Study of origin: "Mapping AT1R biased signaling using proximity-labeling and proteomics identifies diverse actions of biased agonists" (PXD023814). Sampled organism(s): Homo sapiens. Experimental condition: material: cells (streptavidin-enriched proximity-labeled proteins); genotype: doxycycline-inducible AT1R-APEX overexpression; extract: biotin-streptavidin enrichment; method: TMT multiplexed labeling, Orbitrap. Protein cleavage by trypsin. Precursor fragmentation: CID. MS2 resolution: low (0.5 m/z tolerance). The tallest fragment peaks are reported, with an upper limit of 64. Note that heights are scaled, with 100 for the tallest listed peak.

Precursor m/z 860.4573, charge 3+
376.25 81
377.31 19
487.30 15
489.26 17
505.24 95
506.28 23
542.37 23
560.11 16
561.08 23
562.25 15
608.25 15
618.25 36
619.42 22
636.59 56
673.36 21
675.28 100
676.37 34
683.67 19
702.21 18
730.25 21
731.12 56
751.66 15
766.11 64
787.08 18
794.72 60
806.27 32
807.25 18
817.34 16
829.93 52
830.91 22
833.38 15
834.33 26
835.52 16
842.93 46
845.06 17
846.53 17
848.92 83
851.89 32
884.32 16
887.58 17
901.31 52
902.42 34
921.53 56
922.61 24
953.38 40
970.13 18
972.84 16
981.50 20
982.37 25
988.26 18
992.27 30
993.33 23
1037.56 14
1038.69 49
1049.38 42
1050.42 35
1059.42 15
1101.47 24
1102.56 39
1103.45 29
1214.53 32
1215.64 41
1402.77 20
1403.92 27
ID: [TMT6plex]-DSEGLGISIIGMGAGADMGLEK[TMT6plex], probability 0.99
Formula: C104[13C]8H189N25[15N]2O37S2; Mass error: +4.4 ppm; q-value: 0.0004; Protein match: Neurabin-2 (PPP1R9B, Q96SB3); Location: 502-523; Precursor neutral mass: 2578.350 Da
Peak annotations:
376.25  y1
505.24  y2
675.28  y4
806.27  y5
921.53  y6
992.27  y7
1049.38  y8
683.67  y12++
561.08  b3
731.12  b5
901.31  b7
988.26  b8
1101.47  b9
1214.53  b10
636.59  b11++
1402.77  b12
702.21  b12++
730.25  b13++
766.11  b14++
794.72  b15++
829.93  b16++
953.38  b18++
1102.56  b21++
618.25  y3 or b4
887.58  b17++ or y16-H2O++
981.50  y18++ or b19++
377.31  y1 iso1
506.28  y2 iso1
676.37  y4 iso1
807.25  y5 iso1
902.42  b7 iso1
922.61  y6 iso1
993.33  y7 iso1
1050.42  y8 iso1